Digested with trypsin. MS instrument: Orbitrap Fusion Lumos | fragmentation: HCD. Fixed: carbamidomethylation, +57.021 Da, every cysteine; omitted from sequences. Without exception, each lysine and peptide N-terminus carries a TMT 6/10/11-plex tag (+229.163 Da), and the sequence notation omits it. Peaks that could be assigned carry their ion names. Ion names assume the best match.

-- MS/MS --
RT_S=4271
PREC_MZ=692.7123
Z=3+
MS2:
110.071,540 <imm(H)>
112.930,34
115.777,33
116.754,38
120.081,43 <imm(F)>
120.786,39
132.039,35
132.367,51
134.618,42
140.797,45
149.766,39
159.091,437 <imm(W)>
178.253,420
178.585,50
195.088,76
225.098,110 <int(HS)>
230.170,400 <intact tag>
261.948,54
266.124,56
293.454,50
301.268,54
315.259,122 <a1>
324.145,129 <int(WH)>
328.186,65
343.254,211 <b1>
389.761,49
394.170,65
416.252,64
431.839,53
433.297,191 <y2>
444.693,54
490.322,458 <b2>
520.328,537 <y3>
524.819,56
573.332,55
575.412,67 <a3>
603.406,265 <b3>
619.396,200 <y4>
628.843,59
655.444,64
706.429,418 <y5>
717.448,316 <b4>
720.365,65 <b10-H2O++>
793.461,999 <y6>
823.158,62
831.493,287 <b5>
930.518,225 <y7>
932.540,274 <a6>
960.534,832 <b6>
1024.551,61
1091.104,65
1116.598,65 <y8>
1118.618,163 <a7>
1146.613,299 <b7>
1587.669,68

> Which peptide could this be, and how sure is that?
IFINNEWHSSVSGK - secure, 99%